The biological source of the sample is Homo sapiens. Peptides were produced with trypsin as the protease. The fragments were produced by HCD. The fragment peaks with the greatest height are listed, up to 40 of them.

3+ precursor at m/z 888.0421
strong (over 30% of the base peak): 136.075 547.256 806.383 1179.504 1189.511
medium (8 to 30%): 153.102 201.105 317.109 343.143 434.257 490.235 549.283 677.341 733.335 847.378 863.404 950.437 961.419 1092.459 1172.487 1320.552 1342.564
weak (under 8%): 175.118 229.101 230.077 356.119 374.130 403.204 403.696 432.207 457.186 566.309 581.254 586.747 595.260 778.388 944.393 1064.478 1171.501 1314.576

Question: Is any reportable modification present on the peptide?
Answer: Yes. The peptide carries the following: a TMTpro tag on the N-terminus.

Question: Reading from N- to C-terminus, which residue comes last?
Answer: R, arginine.

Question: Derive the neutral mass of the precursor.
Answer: (m/z − 1.00728) × 3 = 2661.104 Da.

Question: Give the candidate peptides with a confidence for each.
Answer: [TMTpro]-EDQEGSGGDYMPMNNWGSGNGR
Assignment confidence: secure, 99%
Also possible: none

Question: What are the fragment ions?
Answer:
| m/z | ion |
|---|---|
| 136.075 | imm. Y |
| 175.118 | y1 |
| 201.105 | internal MP-CO |
| 229.101 | internal MP |
| 230.077 | internal GGD |
| 317.109 | internal SGGD |
| 343.143 | internal PMN |
| 403.204 | y4 |
| 434.257 | b1 |
| 457.186 | internal PMNN |
| 490.235 | y5 |
| 547.256 | y6 |
| 549.283 | b2 |
| 586.747 | y11-NH3(2+) |
| 595.260 | y11(2+) |
| 677.341 | b3 |
| 733.335 | y7 |
| 778.388 | a4 |
| 806.383 | b4 |
| 847.378 | y8 |
| 863.404 | b5 |
| 944.393 | y9-NH3 |
| 950.437 | b6 |
| 961.419 | y9 |
| 1064.478 | b8 |
| 1092.459 | y10 |
| 1171.501 | y11-H2O |
| 1172.487 | y11-NH3 |
| 1179.504 | b9 |
| 1189.511 | y11 |
| 1314.576 | a10 |
| 1320.552 | y12 |
| 1342.564 | b10 |

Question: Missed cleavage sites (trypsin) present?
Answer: No.

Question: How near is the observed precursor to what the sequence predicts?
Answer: -3.8 ppm, based on a calculated m/z of 888.0454.